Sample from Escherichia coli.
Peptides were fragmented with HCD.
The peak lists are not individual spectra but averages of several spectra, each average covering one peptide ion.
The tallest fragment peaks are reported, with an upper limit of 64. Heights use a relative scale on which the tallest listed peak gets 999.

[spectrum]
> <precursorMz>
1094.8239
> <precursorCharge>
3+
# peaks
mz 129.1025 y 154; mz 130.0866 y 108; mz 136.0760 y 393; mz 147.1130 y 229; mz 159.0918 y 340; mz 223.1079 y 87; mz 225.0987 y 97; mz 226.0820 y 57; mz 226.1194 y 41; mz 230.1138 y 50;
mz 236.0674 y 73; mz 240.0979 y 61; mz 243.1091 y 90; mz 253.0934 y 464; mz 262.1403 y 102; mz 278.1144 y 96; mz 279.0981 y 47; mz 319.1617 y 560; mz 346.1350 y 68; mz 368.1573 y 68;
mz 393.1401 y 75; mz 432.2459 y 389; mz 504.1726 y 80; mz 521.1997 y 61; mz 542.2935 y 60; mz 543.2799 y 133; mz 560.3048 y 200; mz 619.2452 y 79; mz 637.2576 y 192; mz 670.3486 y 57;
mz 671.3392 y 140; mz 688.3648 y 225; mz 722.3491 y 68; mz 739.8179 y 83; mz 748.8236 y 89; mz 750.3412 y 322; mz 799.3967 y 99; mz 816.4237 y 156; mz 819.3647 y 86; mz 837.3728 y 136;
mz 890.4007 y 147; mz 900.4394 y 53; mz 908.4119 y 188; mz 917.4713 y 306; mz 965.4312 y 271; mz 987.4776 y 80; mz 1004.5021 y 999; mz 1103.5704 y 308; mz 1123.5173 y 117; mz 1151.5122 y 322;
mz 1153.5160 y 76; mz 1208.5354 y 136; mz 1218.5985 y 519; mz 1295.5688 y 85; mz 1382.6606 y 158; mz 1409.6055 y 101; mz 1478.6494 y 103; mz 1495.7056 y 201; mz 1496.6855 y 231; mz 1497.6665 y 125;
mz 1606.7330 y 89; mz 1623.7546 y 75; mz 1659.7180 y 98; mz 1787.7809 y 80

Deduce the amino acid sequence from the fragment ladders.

The precursor, m/z 1094.8239 with charge state 3+, has neutral mass 3281.450 Da.

From the C-terminus, the y series, with water plus one proton (19.018) as its origin:
y1 147.1130: +128.0952 = K
y2 262.1403: +115.0273 = D
y3 319.1617: +57.0214 = G
y4 432.2459: +113.0842 = L/I
y5 560.3048: +128.0589 = Q
y6 688.3648: +128.0600 = Q
y7 816.4237: +128.0589 = Q
y8 917.4713: +101.0476 = T
y9 1004.5021: +87.0308 = S
y10 1103.5704: +99.0683 = V
y11 1218.5985: +115.0281 = D
y13 1495.7056: +277.1071 = possibly N + Y (order not shown)
y14 1623.7546: +128.0490 = Q
Final y -> MH+: 1658.70 = an open gap

b ladder (N-terminus first), start = proton (1.007):
b2 253.0934: +252.0861 = possibly D + H (order not shown)
b? 637.2576: +384.1642 = an open gap
b? 750.3412: +113.0836 = L/I
b? 837.3728: +87.0316 = S
b? 908.4119: +71.0391 = A
b? 965.4312: +57.0193 = G
b? 1151.5122: +186.0810 = W
b? 1208.5354: +57.0232 = G
b? 1295.5688: +87.0334 = S
b? 1409.6055: +114.0367 = N
b? 1659.7180: +250.1125 = possibly S + Y (order not shown)
b? 1787.7809: +128.0629 = Q

Together the steps give [252.0861][384.1642]LSAGWGSN[250.1125]Q[277.1071]DVSTQQQLGDK, with each open stretch written as its mass. Leu and Ile weigh the same, so both are written L.

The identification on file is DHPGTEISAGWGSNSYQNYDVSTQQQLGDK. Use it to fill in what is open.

252.0861: DH, 252.086 by calculation
384.1642: PGTE, 384.164 by calculation
250.1125: SY, 250.095 by calculation
277.1071: NY, 277.106 by calculation
Its calculated mass is 3281.450 Da, and the precursor gives 3281.450.

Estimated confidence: 0.99
Marked peaks:
147.1130 y1+
262.1403 y2+
319.1617 y3+
432.2459 y4+
560.3048 y5+
688.3648 y6+
816.4237 y7+
917.4713 y8+
1004.5021 y9+
1103.5704 y10+
1218.5985 y11+
1495.7056 y13+
1623.7546 y14+
253.0934 b2+
637.2576 b6+
750.3412 b7+
837.3728 b8+
908.4119 b9+
965.4312 b10+
1151.5122 b11+
1208.5354 b12+
1295.5688 b13+
1409.6055 b14+
748.8236 b15++
1659.7180 b16+
1787.7809 b17+
129.1025 y1-H2O+
130.0866 y1-NH3+
542.2935 y5-H2O+
543.2799 y5-NH3+
670.3486 y6-H2O+
671.3392 y6-NH3+
799.3967 y7-NH3+
900.4394 y8-NH3+
987.4776 y9-NH3+
1606.7330 y14-NH3+
619.2452 b6-H2O+
819.3647 b8-H2O+
890.4007 b9-H2O+
739.8179 b15-H2O++
225.0987 a2+
722.3491 a7+
1123.5173 a11+
230.1138 int TQ
243.1091 int QN
278.1144 int NY
279.0981 int YD
346.1350 int GSNS
393.1401 int NYD
521.1997 int QNYD
136.0760 Y immonium
159.0918 W immonium
1496.6855 y13+ isotope
1497.6665 y13+ 2nd isotope